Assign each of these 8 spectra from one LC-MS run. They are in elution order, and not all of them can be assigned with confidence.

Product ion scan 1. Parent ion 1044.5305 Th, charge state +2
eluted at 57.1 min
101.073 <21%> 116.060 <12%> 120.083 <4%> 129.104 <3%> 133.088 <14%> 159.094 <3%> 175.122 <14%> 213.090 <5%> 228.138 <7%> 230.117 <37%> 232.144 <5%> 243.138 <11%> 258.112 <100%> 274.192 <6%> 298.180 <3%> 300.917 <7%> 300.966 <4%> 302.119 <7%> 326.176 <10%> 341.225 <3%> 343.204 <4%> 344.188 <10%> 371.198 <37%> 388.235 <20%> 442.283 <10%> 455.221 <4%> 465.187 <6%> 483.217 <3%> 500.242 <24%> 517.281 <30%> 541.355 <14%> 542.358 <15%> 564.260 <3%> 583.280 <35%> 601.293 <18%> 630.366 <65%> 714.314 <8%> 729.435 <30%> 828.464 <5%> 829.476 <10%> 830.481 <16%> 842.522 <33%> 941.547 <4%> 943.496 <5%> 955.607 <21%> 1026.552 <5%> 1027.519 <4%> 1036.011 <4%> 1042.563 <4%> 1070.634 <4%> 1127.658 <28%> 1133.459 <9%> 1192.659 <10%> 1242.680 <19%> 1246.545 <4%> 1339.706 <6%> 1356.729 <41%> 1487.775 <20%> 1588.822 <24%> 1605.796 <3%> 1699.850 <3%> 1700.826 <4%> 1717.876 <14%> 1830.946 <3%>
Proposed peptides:
* [+57.0215]-AEIETMNDGDILVLENVR [leaning, 70%]
* none of these [doubtful, 30%]
Interpreted peaks: b2 at 258.112, y5 at 630.366, y12 at 1356.729, a2 at 230.117, b3 at 371.198, b5-H2O at 583.280, y7 at 842.522, y6 at 729.435, y4 at 517.281, y10 at 1127.658, y14 at 1588.822, b4 at 500.242, a1 at 101.073, y8 at 955.607, y3 at 388.235, y13 at 1487.775, y11 at 1242.680, b5 at 601.293, y1 at 175.122, y15 at 1717.876, int(EI) at 243.138, int(IET) at 344.188, int(IET-H2O) at 326.176, b10 at 1133.459, y2 at 274.192, y12-NH3 at 1339.706, b11 at 1246.545, y9 at 1070.634, a3 at 343.204, prec-NH3++ at 1036.011, b15 at 1700.826, y16 at 1830.946, y15-H2O at 1699.850

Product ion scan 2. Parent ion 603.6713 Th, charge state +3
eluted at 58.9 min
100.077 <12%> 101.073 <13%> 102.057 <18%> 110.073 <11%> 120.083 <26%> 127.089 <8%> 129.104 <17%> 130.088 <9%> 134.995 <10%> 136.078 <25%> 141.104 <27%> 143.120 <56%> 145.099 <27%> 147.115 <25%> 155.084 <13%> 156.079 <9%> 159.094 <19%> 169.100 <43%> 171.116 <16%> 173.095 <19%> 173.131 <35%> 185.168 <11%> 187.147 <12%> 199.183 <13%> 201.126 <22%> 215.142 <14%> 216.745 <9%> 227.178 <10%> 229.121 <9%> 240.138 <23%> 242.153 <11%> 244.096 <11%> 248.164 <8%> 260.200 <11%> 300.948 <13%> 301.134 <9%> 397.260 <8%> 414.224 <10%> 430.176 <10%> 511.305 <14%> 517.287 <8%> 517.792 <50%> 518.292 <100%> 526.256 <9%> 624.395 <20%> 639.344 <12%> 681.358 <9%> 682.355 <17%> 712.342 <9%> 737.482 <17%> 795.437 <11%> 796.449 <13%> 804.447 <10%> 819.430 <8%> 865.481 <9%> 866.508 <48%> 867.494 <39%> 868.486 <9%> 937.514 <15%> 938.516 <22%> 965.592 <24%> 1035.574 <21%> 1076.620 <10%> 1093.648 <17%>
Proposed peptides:
* ATENWLQVEIINHLK at M+1 [confident, 98%]
Interpreted peaks: y7 at 866.508, a2 at 145.099, y1 at 147.115, y8 at 965.592, y5 at 624.395, b2 at 173.095, imm. W at 159.094, imm. E at 102.057, y9 at 1093.648, y6 at 737.482, y1-H2O at 129.104, y4 at 511.305, b2-H2O at 155.084, imm. Q at 101.073, y2 at 260.200, imm. H at 110.073, int(ENW) at 430.176, y9-NH3 at 1076.620, y1-NH3 at 130.088, y3 at 397.260

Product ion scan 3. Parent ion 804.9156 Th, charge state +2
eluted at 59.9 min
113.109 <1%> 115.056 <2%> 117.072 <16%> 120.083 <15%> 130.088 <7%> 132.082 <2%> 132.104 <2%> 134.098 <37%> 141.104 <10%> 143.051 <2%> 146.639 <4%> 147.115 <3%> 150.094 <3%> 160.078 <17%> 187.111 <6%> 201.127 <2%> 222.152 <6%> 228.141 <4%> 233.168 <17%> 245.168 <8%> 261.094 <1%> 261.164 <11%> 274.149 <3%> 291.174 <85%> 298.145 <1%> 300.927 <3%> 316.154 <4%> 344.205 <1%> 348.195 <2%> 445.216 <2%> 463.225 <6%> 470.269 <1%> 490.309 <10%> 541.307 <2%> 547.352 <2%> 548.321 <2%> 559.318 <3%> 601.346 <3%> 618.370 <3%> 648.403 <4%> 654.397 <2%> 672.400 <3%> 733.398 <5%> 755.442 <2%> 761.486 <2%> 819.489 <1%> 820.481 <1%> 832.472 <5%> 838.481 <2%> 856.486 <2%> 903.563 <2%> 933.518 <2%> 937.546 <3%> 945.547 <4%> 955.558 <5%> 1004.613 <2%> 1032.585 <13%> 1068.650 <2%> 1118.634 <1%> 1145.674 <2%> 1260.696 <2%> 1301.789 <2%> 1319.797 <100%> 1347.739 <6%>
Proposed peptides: unidentified

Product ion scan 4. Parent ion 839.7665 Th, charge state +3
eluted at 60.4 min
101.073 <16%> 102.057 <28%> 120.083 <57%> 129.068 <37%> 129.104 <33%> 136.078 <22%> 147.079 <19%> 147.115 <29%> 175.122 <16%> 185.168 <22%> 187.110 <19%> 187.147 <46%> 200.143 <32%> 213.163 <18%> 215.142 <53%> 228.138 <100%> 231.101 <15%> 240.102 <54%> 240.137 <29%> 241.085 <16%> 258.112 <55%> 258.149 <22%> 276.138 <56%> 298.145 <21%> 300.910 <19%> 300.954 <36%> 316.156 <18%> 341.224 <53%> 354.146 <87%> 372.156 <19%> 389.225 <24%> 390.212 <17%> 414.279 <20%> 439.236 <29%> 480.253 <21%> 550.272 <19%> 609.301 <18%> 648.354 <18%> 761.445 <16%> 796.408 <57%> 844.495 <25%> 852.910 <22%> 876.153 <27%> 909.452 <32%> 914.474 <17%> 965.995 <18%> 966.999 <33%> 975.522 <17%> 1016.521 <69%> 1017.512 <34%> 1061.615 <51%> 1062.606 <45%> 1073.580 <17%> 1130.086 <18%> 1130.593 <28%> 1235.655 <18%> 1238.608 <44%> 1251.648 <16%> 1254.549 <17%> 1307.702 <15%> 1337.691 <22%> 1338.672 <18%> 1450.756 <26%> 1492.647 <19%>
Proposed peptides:
* EQNITIILVTHNMDDVAEFADK at M+1 [fairly confident, 90%]
Interpreted peaks: b3-H2O at 354.146, y18++ at 1016.521, imm. F at 120.083, y21+++ at 796.408, b2 at 258.112, b2-H2O at 240.102, y1-H2O at 129.104, y16++ at 909.452, y1 at 147.115, a1 at 102.057, y20++ isotope at 1130.593, y15++ at 852.910, y4 at 480.253, y13 at 1492.647, b3 at 372.156, y3-NH3 at 316.156, y5 at 609.301, y17++ at 965.995, y20++ at 1130.086, y11 at 1254.549, imm. Q at 101.073, b2-NH3 at 241.085

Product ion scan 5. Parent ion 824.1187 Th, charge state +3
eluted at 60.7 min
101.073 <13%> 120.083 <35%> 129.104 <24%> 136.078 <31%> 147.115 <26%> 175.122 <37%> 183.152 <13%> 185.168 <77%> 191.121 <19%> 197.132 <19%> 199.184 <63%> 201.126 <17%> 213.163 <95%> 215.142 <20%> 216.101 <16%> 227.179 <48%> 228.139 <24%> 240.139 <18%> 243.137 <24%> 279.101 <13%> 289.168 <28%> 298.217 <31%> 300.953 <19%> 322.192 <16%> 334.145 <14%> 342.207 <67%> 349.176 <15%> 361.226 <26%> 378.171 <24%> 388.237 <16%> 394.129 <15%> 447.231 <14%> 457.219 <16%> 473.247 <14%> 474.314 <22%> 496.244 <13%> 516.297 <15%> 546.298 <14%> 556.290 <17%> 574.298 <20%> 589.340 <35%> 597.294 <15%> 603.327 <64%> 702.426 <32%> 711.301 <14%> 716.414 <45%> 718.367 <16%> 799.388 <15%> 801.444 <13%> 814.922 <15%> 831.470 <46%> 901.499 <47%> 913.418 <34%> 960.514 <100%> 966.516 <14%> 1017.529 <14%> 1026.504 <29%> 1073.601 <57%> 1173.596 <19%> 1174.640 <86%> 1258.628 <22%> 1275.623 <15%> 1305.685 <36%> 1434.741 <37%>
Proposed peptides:
* IIALDLDETLLNNEGQLSQVNR at M+2 [fairly confident, 90%]
Interpreted peaks: int(LDL) at 342.207, y5 at 603.327, a2 at 199.184, b2 at 227.179, y8 at 901.499, y6 at 716.414, y1 at 175.122, b3 at 298.217, y2 at 289.168, y11 at 1258.628, y3 at 388.237, y4 at 516.297, imm. Q at 101.073

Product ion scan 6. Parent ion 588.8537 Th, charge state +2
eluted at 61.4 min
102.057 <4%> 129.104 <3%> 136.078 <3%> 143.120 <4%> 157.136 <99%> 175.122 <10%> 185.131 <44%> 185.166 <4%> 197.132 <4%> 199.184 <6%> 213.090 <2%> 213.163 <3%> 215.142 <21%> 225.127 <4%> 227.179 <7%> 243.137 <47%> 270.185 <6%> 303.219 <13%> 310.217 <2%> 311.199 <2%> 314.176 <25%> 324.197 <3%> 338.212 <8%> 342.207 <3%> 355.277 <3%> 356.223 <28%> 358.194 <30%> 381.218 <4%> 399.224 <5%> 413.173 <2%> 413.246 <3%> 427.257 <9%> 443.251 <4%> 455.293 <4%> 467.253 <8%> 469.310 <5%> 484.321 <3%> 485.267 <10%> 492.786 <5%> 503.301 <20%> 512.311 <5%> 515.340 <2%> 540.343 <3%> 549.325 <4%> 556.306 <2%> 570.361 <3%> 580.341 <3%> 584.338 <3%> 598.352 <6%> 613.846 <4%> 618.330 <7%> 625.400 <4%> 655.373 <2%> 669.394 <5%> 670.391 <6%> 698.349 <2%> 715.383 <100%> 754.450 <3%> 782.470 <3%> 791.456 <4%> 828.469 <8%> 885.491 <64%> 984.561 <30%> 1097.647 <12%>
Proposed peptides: unidentified

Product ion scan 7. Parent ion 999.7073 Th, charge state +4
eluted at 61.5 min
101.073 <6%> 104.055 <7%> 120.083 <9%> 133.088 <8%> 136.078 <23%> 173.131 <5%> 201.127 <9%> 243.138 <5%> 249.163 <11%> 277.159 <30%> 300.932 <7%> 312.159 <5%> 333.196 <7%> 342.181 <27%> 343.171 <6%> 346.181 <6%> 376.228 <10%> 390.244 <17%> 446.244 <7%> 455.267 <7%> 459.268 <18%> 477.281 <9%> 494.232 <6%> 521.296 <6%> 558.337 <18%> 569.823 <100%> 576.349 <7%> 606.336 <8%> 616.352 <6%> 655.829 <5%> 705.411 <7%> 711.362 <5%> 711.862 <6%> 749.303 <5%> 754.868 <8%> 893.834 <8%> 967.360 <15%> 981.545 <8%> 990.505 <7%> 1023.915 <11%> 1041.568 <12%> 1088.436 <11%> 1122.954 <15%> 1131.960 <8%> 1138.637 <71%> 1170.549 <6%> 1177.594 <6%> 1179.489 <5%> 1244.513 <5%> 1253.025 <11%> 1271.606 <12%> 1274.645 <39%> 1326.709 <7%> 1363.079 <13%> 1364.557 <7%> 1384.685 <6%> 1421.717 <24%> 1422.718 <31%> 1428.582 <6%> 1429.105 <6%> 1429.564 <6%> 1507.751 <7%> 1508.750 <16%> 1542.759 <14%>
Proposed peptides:
* EREEGNDEAHEMDEDFLESLEYGMPPTGGLGIGVDR at M+2 [fairly confident, 90%]
Interpreted peaks: y12++ at 569.823, y12 at 1138.637, imm. Y at 136.078, b16++ at 967.360, b19-H2O++ at 1122.954, b23++ at 1363.079, y11 at 1041.568, b18++ at 1088.436, b17++ at 1023.915, b21++ at 1253.025, int(SL) at 201.127, imm. F at 120.083, b19++ at 1131.960, b15++ at 893.834, y4 at 446.244, y14 at 1326.709, imm. M at 104.055, b24++ at 1428.582, y6 at 616.352, y11++ at 521.296, int(SL-CO) at 173.131, b20-H2O++ at 1179.489, b21-NH3++ at 1244.513, int(LE) at 243.138

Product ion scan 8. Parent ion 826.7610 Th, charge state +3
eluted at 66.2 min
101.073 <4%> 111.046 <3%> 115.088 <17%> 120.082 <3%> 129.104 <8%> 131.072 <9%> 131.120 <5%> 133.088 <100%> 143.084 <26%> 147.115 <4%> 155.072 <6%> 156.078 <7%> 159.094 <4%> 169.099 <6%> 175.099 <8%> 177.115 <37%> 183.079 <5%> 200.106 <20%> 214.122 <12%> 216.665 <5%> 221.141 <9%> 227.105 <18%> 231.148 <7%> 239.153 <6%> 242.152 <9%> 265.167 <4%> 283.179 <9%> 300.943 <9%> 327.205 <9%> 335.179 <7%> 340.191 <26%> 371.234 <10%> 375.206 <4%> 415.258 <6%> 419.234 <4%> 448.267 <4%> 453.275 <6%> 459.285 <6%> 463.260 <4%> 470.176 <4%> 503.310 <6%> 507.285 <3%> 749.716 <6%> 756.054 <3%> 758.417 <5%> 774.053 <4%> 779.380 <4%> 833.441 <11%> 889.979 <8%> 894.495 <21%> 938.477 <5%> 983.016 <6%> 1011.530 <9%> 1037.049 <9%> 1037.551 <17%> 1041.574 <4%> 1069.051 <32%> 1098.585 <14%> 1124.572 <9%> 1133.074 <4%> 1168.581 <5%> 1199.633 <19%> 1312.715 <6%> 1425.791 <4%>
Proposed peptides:
* AAAQN[+0.9840]GWIEEEKIVM[+15.9949]ETLLGMK [confident, 99%]
Interpreted peaks: y18++ at 1069.051, b2 at 143.084, y9 at 1037.551, a2 at 115.088, b3 at 214.122, y14++ at 833.441, int(EKI) at 371.234, y19-NH3++ at 1124.572, y18-CH4SO++ at 1037.049, y17++ at 1011.530, y1-H2O at 129.104, y15++ at 889.979, y3 at 335.179, y16++ at 983.016, y20++ at 1168.581, y8 at 938.477, imm. W at 159.094, y4 at 448.267, imm. Q at 101.073, y1 at 147.115, y19++ at 1133.074

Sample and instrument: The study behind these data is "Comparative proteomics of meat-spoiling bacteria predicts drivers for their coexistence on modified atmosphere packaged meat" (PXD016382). Recorded for this sample: material: bacterial cells; medium: meat simulation medium; time: exponential growth phase. The proteins underwent trypsin digestion. MS2 spectra: HCD, acquired on Q Exactive HF-X.